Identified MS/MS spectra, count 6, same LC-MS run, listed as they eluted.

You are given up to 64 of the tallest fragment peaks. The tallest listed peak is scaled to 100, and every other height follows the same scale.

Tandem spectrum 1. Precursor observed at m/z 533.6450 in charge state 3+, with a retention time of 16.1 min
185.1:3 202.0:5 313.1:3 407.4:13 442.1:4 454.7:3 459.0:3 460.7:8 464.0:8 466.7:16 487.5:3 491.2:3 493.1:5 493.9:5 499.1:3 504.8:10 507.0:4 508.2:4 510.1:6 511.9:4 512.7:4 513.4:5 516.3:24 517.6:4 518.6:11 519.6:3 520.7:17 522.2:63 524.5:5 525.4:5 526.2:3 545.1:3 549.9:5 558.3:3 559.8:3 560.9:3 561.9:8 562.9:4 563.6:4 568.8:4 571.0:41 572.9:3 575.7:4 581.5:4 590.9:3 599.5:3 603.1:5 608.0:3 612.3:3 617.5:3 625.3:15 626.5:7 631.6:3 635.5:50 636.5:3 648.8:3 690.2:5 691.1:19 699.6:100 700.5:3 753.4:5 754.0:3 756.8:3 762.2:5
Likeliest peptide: SNQETLILQKPTVK
Assignment confidence: near certain
Next best: -
Calculated mass: 1597.9039 Da; Share of listed intensity explained: 46%; Backbone bonds with an ion: 7 of 13; Organism: Mesomycoplasma hyopneumoniae; Measured neutral mass: 1597.913 Da
Fragment matches: 202.0 -> b2 | 407.4 -> y7(2+) | 464.0 -> y8(2+) | 466.7 -> y12(3+) | 504.8 -> y13(3+) | 520.7 -> y9(2+) | 561.9 -> y10-H2O(2+) | 571.0 -> y10(2+) | 635.5 -> y11(2+) | 699.6 -> y12(2+)

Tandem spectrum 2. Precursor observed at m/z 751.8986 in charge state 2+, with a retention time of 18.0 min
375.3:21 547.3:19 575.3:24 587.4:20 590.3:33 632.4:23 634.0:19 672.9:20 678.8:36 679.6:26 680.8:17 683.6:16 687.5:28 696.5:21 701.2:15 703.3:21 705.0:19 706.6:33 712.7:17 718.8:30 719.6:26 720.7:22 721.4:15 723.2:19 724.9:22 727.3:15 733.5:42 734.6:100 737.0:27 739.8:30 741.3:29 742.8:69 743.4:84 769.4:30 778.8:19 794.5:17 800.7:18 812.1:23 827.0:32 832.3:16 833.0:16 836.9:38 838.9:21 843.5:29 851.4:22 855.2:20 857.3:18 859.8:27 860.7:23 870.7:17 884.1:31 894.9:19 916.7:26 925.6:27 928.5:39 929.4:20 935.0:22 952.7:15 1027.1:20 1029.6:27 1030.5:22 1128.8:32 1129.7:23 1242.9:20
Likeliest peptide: [Gln->pyro-Glu]-QLVNHGHFLVNNK
Assignment confidence: near certain
Next best: -
Calculated mass: 1501.7790 Da; Share of listed intensity explained: 33%; Backbone bonds with an ion: 9 of 12; Organism: Mesomycoplasma hyopneumoniae; Measured neutral mass: 1501.783 Da
Fragment matches: 375.3 -> y3 | 575.3 -> b5 | 587.4 -> y5 | 590.3 -> y10(2+) | 632.4 -> b6 | 696.5 -> y12(2+) | 734.6 -> y6 | 742.8 -> p-H2O(2+) | 769.4 -> b7 | 916.7 -> b8 | 928.5 -> y8 | 929.4 -> y8 13C | 1029.6 -> b9 | 1030.5 -> b9 13C | 1128.8 -> b10 | 1129.7 -> b10 13C | 1242.9 -> b11

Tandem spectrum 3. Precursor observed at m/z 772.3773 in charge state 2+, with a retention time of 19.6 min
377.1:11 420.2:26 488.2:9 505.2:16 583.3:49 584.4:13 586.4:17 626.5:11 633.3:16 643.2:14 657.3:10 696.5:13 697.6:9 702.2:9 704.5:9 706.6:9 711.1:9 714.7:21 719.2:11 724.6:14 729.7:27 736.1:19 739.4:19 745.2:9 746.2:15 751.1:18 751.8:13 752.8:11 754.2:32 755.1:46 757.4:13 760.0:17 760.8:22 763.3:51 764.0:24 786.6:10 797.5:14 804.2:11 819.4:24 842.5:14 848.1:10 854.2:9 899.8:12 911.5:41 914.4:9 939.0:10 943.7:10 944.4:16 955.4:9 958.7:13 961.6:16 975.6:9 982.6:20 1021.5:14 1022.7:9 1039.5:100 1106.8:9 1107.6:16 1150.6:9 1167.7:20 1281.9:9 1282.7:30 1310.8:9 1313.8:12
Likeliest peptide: FNDQGANTLYSVSK
Assignment confidence: near certain
Next best: -
Calculated mass: 1542.7314 Da; Share of listed intensity explained: 42%; Backbone bonds with an ion: 9 of 13; Organism: Mesomycoplasma hyopneumoniae; Measured neutral mass: 1542.740 Da
Fragment matches: 377.1 -> b3 | 420.2 -> y4 | 488.2 -> b4-NH3 | 505.2 -> b4 | 583.3 -> y5 | 584.4 -> y5 13C | 633.3 -> b6 | 696.5 -> y6 | 763.3 -> p-H2O(2+) | 797.5 -> y7 | 911.5 -> y8 | 961.6 -> b9 | 982.6 -> y9 | 1021.5 -> y10-H2O | 1022.7 -> y10-H2O 13C | 1039.5 -> y10 | 1150.6 -> y11-NH3 | 1167.7 -> y11 | 1282.7 -> y12

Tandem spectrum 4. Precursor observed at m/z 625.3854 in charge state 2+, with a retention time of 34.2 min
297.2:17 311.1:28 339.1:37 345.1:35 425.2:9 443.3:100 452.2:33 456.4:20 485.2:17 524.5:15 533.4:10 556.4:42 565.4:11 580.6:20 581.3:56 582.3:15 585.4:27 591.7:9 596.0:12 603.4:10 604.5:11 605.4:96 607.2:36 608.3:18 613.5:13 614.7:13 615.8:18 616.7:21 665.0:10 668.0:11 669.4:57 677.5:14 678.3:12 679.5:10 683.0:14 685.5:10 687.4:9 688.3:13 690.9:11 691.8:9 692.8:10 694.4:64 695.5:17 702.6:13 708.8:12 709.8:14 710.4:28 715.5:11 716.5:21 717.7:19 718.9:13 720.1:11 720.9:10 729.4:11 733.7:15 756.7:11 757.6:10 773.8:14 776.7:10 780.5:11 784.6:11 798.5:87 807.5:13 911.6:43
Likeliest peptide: [Gln->pyro-Glu]-QGAVLELIPAKK
Assignment confidence: very likely
Next best: -
Calculated mass: 1248.7442 Da; Share of listed intensity explained: 44%; Backbone bonds with an ion: 5 of 11; Organism: Mesomycoplasma hyopneumoniae; Measured neutral mass: 1248.756 Da
Fragment matches: 311.1 -> a4 | 339.1 -> b4 | 425.2 -> y4-H2O | 443.3 -> y4 | 452.2 -> b5 | 556.4 -> y5 | 581.3 -> b6 | 582.3 -> b6 13C | 669.4 -> y6 | 694.4 -> b7 | 695.5 -> b7 13C | 780.5 -> y7-H2O | 798.5 -> y7 | 807.5 -> b8 | 911.6 -> y8

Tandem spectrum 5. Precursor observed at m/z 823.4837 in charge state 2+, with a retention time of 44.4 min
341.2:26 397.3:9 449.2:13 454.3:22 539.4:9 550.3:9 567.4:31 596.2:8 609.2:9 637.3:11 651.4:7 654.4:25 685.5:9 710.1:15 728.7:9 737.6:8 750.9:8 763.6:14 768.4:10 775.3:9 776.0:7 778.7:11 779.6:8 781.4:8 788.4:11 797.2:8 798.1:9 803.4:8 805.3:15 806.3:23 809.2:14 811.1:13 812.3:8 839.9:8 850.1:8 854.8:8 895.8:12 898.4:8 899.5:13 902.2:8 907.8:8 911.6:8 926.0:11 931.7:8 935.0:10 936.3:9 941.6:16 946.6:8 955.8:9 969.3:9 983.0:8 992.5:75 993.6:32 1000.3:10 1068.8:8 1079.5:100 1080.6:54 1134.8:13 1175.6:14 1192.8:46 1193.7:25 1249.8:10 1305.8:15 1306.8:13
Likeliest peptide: NLLLISPSANLIYSK
Assignment confidence: near certain
Next best: -
Calculated mass: 1644.9451 Da; Share of listed intensity explained: 56%; Backbone bonds with an ion: 7 of 14; Organism: Mesomycoplasma hyopneumoniae; Measured neutral mass: 1644.953 Da
Fragment matches: 341.2 -> b3 | 397.3 -> y3 | 454.3 -> b4 | 539.4 -> a5 | 550.3 -> b5-NH3 | 567.4 -> b5 | 637.3 -> b6-NH3 | 654.4 -> b6 | 710.1 -> y13(2+) | 737.6 -> y6 | 992.5 -> y9 | 993.6 -> y9 13C | 1079.5 -> y10 | 1080.6 -> y10 13C | 1175.6 -> y11-NH3 | 1192.8 -> y11 | 1193.7 -> y11 13C | 1249.8 -> b12 | 1305.8 -> y12 | 1306.8 -> y12 13C

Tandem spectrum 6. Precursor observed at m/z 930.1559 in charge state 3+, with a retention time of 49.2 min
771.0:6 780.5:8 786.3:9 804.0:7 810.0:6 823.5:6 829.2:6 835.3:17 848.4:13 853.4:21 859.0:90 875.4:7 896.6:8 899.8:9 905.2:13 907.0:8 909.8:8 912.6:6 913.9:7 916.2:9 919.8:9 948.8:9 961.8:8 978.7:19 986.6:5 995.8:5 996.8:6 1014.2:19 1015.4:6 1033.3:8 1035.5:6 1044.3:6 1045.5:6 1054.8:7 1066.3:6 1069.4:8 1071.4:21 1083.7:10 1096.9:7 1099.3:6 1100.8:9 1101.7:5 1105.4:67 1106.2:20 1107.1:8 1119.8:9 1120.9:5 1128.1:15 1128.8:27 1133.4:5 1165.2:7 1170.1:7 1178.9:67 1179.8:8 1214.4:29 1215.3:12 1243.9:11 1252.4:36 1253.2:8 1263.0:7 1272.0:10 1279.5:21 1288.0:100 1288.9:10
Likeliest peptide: TIAFTNNAFNNVFKEFNISKKIVE
Assignment confidence: near certain
Next best: -
Calculated mass: 2787.4596 Da; Share of listed intensity explained: 42%; Backbone bonds with an ion: 8 of 23; Organism: Mesomycoplasma hyopneumoniae; Measured neutral mass: 2787.446 Da
Fragment matches: 786.3 -> y20(3+) | 835.3 -> y21(3+) | 859.0 -> y22(3+) | 905.2 -> y15(2+) | 1014.2 -> y17(2+) | 1071.4 -> y18(2+) | 1128.1 -> y19(2+) | 1178.9 -> y20(2+) | 1252.4 -> y21(2+) | 1272.0 -> b22(2+) | 1288.0 -> y22(2+)

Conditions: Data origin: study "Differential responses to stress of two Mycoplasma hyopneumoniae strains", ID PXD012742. The study's record names Mesomycoplasma hyopneumoniae J and Mesomycoplasma hyopneumoniae 7448. The study compares proteome responses to heat and oxidative stress between a pathogenic (7448) and a non-pathogenic (J) strain of Mycoplasma hyopneumoniae. Cultures of each strain were grown under control or stress conditions, with biological replicates each analysed twice by LC-MS/MS. Conditions of this sample: strain: 7448; treatment: control (no stress). Enzyme used for proteolysis: trypsin. Instrument and fragmentation method: LTQ Orbitrap Elite, CID. Fragments were measured at unit resolution, so match them within 0.5 m/z.